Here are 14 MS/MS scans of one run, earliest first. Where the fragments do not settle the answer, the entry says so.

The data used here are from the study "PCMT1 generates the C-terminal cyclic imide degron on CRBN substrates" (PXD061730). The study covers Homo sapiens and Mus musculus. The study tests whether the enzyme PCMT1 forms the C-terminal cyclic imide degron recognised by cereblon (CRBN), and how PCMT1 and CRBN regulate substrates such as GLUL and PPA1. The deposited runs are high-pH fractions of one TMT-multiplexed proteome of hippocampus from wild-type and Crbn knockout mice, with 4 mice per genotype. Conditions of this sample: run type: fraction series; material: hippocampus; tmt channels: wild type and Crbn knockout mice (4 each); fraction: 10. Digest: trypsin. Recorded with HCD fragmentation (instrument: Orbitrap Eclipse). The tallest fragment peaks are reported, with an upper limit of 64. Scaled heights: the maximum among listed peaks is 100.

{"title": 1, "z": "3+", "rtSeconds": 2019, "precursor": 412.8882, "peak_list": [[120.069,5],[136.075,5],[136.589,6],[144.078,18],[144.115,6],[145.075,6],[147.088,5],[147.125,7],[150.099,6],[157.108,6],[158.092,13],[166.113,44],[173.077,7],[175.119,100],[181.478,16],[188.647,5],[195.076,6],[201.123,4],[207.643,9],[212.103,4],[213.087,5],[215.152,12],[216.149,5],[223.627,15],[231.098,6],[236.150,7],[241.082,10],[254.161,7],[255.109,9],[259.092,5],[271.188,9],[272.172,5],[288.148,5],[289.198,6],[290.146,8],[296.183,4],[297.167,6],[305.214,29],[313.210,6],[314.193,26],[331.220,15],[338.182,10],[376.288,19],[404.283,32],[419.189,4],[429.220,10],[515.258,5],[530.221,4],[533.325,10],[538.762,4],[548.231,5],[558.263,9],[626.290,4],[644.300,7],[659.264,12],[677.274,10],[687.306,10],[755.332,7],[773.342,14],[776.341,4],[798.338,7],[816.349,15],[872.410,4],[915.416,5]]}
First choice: [+304.2071]-VEEEDRR
Posterior probability: 99%
Precursor error: -0.2 ppm
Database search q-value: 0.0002
Order not shown by the fragments: none
Labelled peaks: y1 +R 175.12 | y2 +R 331.22 | y2++ 166.11 | y3++ +D 223.63 | y4++ +E 288.15 | b1 +[+304.2071]-V 404.28 | b2 +E 533.33 | y1-H2O 157.11 | y1-NH3 158.09 | y2-H2O 313.21 | y2-NH3 314.19 | y3-NH3 429.22 | y4-NH3 558.26 | y5-NH3 687.31 | y6-NH3 816.35 | a1 376.29 | internal EE-CO 231.10 | internal EE-H2O 241.08 | internal EE 259.09 | internal EEDR 530.22 | intact tag 305.21

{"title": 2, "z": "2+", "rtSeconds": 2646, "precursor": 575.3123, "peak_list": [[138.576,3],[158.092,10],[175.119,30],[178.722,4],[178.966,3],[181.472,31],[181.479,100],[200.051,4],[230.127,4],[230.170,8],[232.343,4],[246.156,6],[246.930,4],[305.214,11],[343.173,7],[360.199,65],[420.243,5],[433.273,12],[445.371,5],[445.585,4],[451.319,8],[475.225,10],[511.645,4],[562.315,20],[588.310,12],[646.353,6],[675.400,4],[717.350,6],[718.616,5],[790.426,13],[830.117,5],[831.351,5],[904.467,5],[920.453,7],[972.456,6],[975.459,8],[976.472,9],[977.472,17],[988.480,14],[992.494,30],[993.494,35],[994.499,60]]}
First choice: [+304.2071]-QEIDNAR
Posterior probability: 99%
Precursor error: -0.9 ppm
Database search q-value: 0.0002
Order not shown by the fragments: none
Labelled peaks: y1 +R 175.12 | y2 +A 246.16 | y3 +N 360.20 | y4 +D 475.23 | y5 +I 588.31 | y6 +E 717.35 | b1 +[+304.2071]-Q 433.27 | b2 +E 562.32 | b3 +I 675.40 | b4 +D 790.43 | b5 +N 904.47 | y1-NH3 158.09 | y3-NH3 343.17 | intact tag 305.21

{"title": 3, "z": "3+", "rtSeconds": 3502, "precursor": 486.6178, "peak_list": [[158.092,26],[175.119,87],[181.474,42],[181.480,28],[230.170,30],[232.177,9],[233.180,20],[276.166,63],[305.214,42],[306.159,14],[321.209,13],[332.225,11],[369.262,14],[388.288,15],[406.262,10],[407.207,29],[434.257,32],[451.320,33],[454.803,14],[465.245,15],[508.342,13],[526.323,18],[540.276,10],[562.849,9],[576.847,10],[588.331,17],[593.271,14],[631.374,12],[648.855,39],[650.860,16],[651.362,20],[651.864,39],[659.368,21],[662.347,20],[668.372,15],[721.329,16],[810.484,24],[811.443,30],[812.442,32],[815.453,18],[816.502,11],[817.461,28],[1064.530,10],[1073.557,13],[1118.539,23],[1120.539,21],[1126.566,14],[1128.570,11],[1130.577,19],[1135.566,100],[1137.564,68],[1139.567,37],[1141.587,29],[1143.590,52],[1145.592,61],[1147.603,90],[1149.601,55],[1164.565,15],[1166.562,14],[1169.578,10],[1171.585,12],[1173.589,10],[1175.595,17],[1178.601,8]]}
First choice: [+304.2071]-K[+304.2071]QGETMR
Posterior probability: 90%
Precursor error: -0.1 ppm
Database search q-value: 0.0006
Order not shown by the fragments: G3-E4
Labelled peaks: y1 +R 175.12 | y2 +M 306.16 | y3 +T 407.21 | y5 +GE 593.27 | y6 +Q 721.33 | b1++ +[+304.2071]-K[+304.2071] 369.26 | b4++ +QGE 526.32 | b5++ +T 576.85 | y1-NH3 158.09 | intact tag 305.21

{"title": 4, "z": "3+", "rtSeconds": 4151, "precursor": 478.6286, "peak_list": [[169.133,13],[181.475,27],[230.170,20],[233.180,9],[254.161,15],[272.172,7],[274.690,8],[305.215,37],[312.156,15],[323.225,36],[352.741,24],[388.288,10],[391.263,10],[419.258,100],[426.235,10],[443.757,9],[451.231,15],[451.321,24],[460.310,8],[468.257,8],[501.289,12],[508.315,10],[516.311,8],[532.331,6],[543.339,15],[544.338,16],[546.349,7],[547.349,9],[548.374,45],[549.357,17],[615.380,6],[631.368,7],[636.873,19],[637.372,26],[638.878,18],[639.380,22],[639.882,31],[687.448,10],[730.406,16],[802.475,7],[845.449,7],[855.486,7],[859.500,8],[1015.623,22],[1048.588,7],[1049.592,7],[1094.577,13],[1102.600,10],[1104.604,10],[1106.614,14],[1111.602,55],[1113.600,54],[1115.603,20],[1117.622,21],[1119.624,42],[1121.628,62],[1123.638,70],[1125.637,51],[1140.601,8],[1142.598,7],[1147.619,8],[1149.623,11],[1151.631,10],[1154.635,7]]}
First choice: [+304.2071]-NPVDRPK[+304.2071]
Posterior probability: 99%
Precursor error: -0.5 ppm
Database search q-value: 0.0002
From protein: Ensconsin (Map7, O88735)
Residues: 267-273
Order not shown by the fragments: none
Labelled peaks: y1 +K[+304.2071] 451.32 | y2 +P 548.37 | y2++ 274.69 | y3++ +R 352.74 | y6 +PVD 1015.62 | y6++ 508.32 | b1 +[+304.2071]-N 419.26 | b2 +P 516.31 | b3 +V 615.38 | b4 +D 730.41 | b5++ +R 443.76 | y3-NH3 687.45 | y4-NH3 802.48 | a1 391.26 | internal PVD 312.16 | internal PVDR 468.26 | intact tag 305.22

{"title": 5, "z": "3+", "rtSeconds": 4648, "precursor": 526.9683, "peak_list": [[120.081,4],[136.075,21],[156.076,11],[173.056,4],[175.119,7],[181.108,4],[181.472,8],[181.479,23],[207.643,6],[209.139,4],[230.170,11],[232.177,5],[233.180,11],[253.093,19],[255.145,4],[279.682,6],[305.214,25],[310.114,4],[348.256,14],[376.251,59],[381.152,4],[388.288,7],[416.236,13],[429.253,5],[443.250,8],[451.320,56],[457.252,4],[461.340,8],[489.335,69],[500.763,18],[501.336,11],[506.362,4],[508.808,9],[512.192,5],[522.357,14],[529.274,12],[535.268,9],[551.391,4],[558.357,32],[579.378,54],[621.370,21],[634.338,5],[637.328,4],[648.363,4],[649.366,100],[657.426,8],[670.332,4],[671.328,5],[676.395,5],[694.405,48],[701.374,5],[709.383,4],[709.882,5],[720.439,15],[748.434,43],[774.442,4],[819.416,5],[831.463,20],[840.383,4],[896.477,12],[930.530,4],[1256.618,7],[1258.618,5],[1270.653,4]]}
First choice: [+304.2071]-AIC[+57.0215]VHDGAK[+304.2071]
Posterior probability: 99%
Precursor error: -0.9 ppm
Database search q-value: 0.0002
From protein: Aspartate--tRNA ligase, mitochondrial (Dars2, Q8BIP0)
Residues: 368-376
Order not shown by the fragments: none
Labelled peaks: y1 +K[+304.2071] 451.32 | y2 +A 522.36 | y3 +G 579.38 | y4 +D 694.41 | y5 +H 831.46 | y5++ 416.24 | y6 +V 930.53 | b1 +[+304.2071]-A 376.25 | b2 +I 489.34 | b3 +C[+57.0215] 649.37 | b4 +V 748.43 | b5++ +H 443.25 | b6++ +D 500.76 | b7++ +G 529.27 | y4-H2O 676.40 | y6-NH3++ 457.25 | a1 348.26 | a2 461.34 | a3 621.37 | a4 720.44 | internal DG 173.06 | internal HD 253.09 | internal HDG 310.11 | internal HDGA 381.15 | internal C[+57.0215]VHD 512.19 | intact tag 305.21

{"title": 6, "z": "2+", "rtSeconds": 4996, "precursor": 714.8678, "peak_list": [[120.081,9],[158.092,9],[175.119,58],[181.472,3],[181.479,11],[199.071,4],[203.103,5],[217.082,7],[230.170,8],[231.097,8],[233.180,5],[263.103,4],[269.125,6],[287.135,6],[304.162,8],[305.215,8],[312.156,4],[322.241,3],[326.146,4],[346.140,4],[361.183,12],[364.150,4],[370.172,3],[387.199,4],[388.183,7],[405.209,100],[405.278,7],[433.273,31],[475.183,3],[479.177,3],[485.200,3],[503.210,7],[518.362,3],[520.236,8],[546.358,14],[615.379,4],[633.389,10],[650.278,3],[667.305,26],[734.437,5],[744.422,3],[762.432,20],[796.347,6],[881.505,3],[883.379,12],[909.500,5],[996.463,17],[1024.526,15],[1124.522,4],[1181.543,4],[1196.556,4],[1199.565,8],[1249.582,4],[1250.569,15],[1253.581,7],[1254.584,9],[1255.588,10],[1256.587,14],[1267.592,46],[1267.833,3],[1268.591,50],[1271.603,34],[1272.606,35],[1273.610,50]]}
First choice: [+304.2071]-QLSEFDTER
Posterior probability: 99%
Precursor error: -0.5 ppm
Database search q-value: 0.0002
Order not shown by the fragments: none
Labelled peaks: y1 +R 175.12 | y2 +E 304.16 | y3 +T 405.21 | y4 +D 520.24 | y5 +F 667.31 | y6 +E 796.35 | y7 +S 883.38 | y8 +L 996.46 | b1 +[+304.2071]-Q 433.27 | b2 +L 546.36 | b3 +S 633.39 | b4 +E 762.43 | b5 +F 909.50 | b6 +D 1024.53 | y1-NH3 158.09 | y2-NH3 287.14 | y3-H2O 387.20 | y3-NH3 388.18 | y4-NH3 503.21 | y5-NH3 650.28 | b3-H2O 615.38 | b4-H2O 744.42 | a1 405.28 | a2 518.36 | a4 734.44 | a5 881.51 | internal SE-H2O 199.07 | internal TE-CO 203.10 | internal SE 217.08 | internal TE 231.10 | internal FD 263.10 | internal SEF-H2O 346.14 | internal SEF 364.15 | internal SEFD 479.18 | immonium F 120.08 | intact tag 305.22

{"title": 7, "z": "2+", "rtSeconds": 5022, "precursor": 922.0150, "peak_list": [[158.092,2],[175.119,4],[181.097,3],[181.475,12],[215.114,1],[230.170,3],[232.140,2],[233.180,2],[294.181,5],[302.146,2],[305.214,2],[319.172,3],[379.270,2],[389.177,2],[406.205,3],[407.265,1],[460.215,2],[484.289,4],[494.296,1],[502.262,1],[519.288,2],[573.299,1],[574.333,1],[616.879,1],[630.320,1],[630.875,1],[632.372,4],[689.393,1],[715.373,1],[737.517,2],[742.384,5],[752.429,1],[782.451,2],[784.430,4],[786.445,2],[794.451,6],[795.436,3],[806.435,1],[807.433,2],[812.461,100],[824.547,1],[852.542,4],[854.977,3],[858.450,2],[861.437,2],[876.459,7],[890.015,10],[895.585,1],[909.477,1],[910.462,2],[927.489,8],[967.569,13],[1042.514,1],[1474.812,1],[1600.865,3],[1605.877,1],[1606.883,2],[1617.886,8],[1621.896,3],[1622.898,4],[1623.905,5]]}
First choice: [+304.2071]-K[+304.2071]DDPM[+15.9949]LLSSGR
Posterior probability: 99%
Precursor error: -0.6 ppm
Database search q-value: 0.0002
From protein: Protein-L-isoaspartate(D-aspartate) O-methyltransferase (Pcmt1, P23506)
Residues: 125-135
Order not shown by the fragments: P4-M5
Labelled peaks: y1 +R 175.12 | y2 +G 232.14 | y3 +S 319.17 | y4 +S 406.21 | y5 +L 519.29 | y6 +L 632.37 | y8 +PM[+15.9949] 876.46 | b1 +[+304.2071]-K[+304.2071] 737.52 | b2 +D 852.54 | b3 +D 967.57 | y1-NH3 158.09 | y2-NH3 215.11 | y3-NH3 302.15 | y4-NH3 389.18 | y5-NH3 502.26 | y8-CH4SO 812.46 | y8-H2O 858.45 | y9-CH4SO 927.49 | y10-CH4SO 1042.51 | a2 824.55 | p-CH4SO++ 890.02 | intact tag 305.21

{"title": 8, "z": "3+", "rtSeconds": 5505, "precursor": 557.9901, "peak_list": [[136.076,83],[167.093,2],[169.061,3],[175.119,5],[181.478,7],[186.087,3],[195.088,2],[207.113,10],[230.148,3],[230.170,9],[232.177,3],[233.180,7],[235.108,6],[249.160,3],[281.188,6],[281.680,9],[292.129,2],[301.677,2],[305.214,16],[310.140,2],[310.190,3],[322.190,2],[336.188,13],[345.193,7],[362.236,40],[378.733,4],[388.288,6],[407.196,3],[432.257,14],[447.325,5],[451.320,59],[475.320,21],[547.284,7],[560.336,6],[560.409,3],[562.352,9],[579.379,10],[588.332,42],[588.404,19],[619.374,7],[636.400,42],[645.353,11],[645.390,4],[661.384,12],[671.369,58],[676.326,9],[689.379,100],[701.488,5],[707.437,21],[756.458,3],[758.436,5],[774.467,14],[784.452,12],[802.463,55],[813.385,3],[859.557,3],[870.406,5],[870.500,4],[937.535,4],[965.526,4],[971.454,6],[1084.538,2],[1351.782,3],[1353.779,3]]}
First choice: [+304.2071]-GPETLYAGQK[+304.2071]
Posterior probability: 99%
Precursor error: -0.2 ppm
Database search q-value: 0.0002
Order not shown by the fragments: P2-E3
Labelled peaks: y1 +K[+304.2071] 451.32 | y2 +Q 579.38 | y3 +G 636.40 | y4 +A 707.44 | y5 +Y 870.50 | b1 +[+304.2071]-G 362.24 | b3 +PE 588.33 | b4 +T 689.38 | b5 +L 802.46 | b6 +Y 965.53 | y2-NH3 562.35 | y2-NH3++ 281.68 | y3-NH3 619.37 | y3-NH3++ 310.19 | b4-H2O 671.37 | b5-H2O 784.45 | a3 560.34 | a4 661.38 | a5 774.47 | a6 937.54 | internal GQ 186.09 | internal YA-CO 207.11 | internal YA 235.11 | internal YAG 292.13 | immonium Y 136.08 | intact tag 305.21
Likely also present: [+304.2071]-GLLLTGHEDGTVR, 3+, precursor 557.98. Ions: y1 175.12 | y4 432.26 | b2 475.32 | y5 547.28 | b3 588.40 | y6 676.33 | b4 701.49 | y7 813.39 | b6 859.56 | y8 870.41 | y9 971.45 | y10 1084.54

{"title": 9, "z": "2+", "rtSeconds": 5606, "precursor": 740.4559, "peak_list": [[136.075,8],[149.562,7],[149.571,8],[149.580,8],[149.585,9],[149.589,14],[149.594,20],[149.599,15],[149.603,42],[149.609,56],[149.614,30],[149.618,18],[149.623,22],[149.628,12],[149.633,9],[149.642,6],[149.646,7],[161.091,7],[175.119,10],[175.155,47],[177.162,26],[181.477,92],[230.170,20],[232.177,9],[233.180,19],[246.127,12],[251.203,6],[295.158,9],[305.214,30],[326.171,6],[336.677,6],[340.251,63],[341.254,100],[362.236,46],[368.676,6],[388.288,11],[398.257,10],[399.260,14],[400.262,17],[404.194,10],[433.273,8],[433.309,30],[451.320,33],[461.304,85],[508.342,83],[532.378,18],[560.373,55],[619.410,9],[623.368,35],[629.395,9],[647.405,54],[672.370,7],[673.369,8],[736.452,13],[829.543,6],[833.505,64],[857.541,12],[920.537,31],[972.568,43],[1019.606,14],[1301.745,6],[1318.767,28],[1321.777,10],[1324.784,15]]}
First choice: [+304.2071]-GVVSPIDGK[+304.2071]
Posterior probability: 99%
Precursor error: +1.3 ppm
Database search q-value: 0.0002
Order not shown by the fragments: none
Labelled peaks: y1 +K[+304.2071] 451.32 | y2 +G 508.34 | y3 +D 623.37 | y4 +I 736.45 | y5 +P 833.51 | y6 +S 920.54 | y7 +V 1019.61 | b1 +[+304.2071]-G 362.24 | b2 +V 461.30 | b3 +V 560.37 | b4 +S 647.41 | b6 +PI 857.54 | b7 +D 972.57 | b4-H2O 629.40 | a2 433.31 | a3 532.38 | a4 619.41 | a6 829.54 | internal PID 326.17 | intact tag 305.21

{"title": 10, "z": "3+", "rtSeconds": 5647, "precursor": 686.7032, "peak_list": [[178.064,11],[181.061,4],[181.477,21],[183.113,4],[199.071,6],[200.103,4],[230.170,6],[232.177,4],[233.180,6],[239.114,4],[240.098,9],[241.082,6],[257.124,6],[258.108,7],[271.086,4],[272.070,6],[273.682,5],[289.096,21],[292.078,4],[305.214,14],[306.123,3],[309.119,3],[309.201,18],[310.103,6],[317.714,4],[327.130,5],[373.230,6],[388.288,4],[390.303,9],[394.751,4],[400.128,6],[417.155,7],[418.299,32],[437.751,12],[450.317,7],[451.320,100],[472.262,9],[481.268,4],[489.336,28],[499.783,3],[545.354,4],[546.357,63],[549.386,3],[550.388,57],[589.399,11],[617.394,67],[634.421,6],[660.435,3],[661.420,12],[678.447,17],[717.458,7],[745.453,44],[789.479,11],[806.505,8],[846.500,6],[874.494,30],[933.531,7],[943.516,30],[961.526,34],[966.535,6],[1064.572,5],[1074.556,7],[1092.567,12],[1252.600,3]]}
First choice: [+304.2071]-LAGAQESMC[+57.0215]QQVK[+304.2071]
Posterior probability: 99%
Precursor error: -0.8 ppm
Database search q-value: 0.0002
From protein: Huntingtin-interacting protein 1 (Hip1, Q8VD75)
Residues: 597-609
Order not shown by the fragments: none
Labelled peaks: y1 +K[+304.2071] 451.32 | y2 +V 550.39 | y3 +Q 678.45 | y4 +Q 806.51 | y5 +C[+57.0215] 966.54 | b1 +[+304.2071]-L 418.30 | b2 +A 489.34 | b3 +G 546.36 | b4 +A 617.39 | b5 +Q 745.45 | b6 +E 874.49 | b7 +S 961.53 | b8 +M 1092.57 | b9 +C[+57.0215] 1252.60 | y3-H2O 660.44 | y3-NH3 661.42 | y4-NH3 789.48 | b7-H2O 943.52 | b8-H2O 1074.56 | a1 390.30 | a4 589.40 | a5 717.46 | a6 846.50 | a7 933.53 | a8 1064.57 | internal AQ 200.10 | internal QE-H2O 240.10 | internal QQ 257.12 | internal QE 258.11 | internal C[+57.0215]Q 289.10 | internal MC[+57.0215] 292.08 | internal C[+57.0215]QQ 417.16 | intact tag 305.21

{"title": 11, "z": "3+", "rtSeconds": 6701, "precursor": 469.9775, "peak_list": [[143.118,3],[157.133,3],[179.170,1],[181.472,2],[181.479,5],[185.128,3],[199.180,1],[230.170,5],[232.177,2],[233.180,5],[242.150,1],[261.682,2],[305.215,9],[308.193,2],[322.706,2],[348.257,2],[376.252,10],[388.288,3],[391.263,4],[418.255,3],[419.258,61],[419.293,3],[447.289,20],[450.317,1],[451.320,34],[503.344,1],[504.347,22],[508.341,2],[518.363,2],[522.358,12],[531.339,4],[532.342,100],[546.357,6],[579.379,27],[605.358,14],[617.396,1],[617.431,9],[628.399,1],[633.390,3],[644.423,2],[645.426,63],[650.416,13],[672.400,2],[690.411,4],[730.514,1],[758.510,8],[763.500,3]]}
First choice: [+304.2071]-NLLLAGAK[+304.2071]
Posterior probability: 99%
Precursor error: +0.0 ppm
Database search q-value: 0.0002
Order not shown by the fragments: none
Labelled peaks: y1 +K[+304.2071] 451.32 | y2 +A 522.36 | y2++ 261.68 | y3 +G 579.38 | y4 +A 650.42 | y5 +L 763.50 | b1 +[+304.2071]-N 419.26 | b2 +L 532.34 | b3 +L 645.43 | b4 +L 758.51 | y4-NH3 633.39 | b3-NH3 628.40 | a1 391.26 | a2 504.35 | a3 617.43 | a4 730.51 | internal LA-CO 157.13 | internal LA 185.13 | internal LAG 242.15 | intact tag 305.22

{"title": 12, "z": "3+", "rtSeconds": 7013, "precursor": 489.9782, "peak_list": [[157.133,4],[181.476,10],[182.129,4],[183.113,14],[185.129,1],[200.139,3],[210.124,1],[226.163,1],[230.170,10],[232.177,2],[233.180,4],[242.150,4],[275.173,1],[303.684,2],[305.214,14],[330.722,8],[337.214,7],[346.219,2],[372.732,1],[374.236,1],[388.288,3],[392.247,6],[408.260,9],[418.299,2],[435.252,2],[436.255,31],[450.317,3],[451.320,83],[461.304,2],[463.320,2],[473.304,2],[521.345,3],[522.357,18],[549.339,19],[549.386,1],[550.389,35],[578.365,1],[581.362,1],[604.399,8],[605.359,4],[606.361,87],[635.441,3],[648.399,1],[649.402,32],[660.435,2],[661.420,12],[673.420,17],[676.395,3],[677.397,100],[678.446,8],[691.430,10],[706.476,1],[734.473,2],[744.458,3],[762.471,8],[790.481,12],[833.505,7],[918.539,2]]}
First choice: [+304.2071]-MLGAIQVK[+304.2071]
Posterior probability: 99%
Precursor error: -0.8 ppm
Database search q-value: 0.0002
From protein: Syntaxin-binding protein 6 (Stxbp6, Q3TYA4)
Residues: 19-26
Order not shown by the fragments: none
Labelled peaks: y1 +K[+304.2071] 451.32 | y1++ 226.16 | y2 +V 550.39 | y3 +Q 678.45 | b1 +[+304.2071]-M 436.26 | b2 +L 549.34 | b3 +G 606.36 | b4 +A 677.40 | b5 +I 790.48 | b6 +Q 918.54 | y3-H2O 660.44 | y3-NH3 661.42 | a1 408.26 | a2 521.35 | a3 578.37 | a4 649.40 | internal AI-CO 157.13 | internal AI 185.13 | internal IQ 242.15 | intact tag 305.21
Likely also present: [+304.2071]-SVLSAALAK[+304.2071], 3+, precursor 489.98. Ions: y2 522.36 | b3 604.40 | y3 635.44 | b4 691.43 | y4 706.48 | b5 762.47 | b6 833.51

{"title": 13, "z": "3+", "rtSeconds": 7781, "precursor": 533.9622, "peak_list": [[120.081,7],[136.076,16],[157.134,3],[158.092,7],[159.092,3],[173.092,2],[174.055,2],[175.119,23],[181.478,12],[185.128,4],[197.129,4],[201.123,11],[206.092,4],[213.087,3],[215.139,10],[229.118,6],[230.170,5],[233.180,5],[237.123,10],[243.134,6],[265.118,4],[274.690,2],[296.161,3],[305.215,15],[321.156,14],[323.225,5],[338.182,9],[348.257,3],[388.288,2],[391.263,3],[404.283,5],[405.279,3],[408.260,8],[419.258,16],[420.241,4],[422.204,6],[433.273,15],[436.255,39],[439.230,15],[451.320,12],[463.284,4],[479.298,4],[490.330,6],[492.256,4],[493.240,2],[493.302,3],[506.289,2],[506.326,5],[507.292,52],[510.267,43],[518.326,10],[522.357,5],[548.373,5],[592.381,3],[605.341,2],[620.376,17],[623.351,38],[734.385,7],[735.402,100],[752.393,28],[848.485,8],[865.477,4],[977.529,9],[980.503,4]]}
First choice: [+304.2071]-MALDIEIATYR
Posterior probability: 99%
Precursor error: -0.9 ppm
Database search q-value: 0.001
Order not shown by the fragments: none
Labelled peaks: y1 +R 175.12 | y2 +Y 338.18 | y3 +T 439.23 | y4 +A 510.27 | y5 +I 623.35 | y6 +E 752.39 | y7 +I 865.48 | y8 +D 980.50 | b1 +[+304.2071]-M 436.26 | b2 +A 507.29 | b3 +L 620.38 | b4 +D 735.40 | b5 +I 848.49 | b6 +E 977.53 | y1-NH3 158.09 | y2-NH3 321.16 | y3-NH3 422.20 | y4-H2O 492.26 | y4-NH3 493.24 | y5-H2O 605.34 | y6-H2O 734.39 | a1 408.26 | a2 479.30 | a3 592.38 | internal AL-CO 157.13 | internal AT 173.09 | internal AL 185.13 | internal LD-CO 201.12 | internal IE-CO 215.14 | internal LD 229.12 | internal TY-CO 237.12 | internal IE 243.13 | internal TY 265.12 | immonium Y 136.08 | intact tag 305.22

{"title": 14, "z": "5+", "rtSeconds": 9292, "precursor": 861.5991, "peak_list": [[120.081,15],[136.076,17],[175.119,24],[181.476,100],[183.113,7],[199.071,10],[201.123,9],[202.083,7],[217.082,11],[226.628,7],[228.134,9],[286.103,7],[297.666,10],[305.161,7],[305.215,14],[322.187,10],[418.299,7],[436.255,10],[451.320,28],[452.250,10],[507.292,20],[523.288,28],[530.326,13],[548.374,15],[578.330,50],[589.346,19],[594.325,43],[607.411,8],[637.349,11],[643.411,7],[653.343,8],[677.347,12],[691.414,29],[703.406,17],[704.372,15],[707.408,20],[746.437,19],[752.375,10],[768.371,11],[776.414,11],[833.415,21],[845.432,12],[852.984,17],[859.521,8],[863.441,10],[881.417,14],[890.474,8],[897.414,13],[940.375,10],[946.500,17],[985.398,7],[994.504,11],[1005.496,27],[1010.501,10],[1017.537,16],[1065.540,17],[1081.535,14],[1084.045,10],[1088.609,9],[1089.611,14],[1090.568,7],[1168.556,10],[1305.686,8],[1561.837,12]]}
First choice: [+304.2071]-M[+15.9949]AAISESNINLC[+57.0215]GSHC[+57.0215]GVSIGEDGPSQM[+15.9949]ALEDLAMFR
Posterior probability: 65%
Not ruled out: [+304.2071]-MAAISESNINLC[+57.0215]GSHC[+57.0215]GVSIGEDGPSQM[+15.9949]ALEDLAM[+15.9949]FR (confidence 15%); [+304.2071]-M[+15.9949]AAISESNINLC[+57.0215]GSHC[+57.0215]GVSIGEDGPSQMALEDLAM[+15.9949]FR (confidence 10%)
Labelled peaks under the best match: y1 +R 175.12 | y2 +F 322.19 | y5 +LAM 637.35 | y6 +D 752.38 | y7 +E 881.42 | y8 +L 994.50 | y9 +A 1065.54 | b1 +[+304.2071]-M[+15.9949] 452.25 | b2 +A 523.29 | b3 +A 594.33 | b4 +I 707.41 | y2-NH3 305.16 | b3-CH4SO 530.33 | b4-CH4SO 643.41 | immonium F 120.08 | intact tag 305.22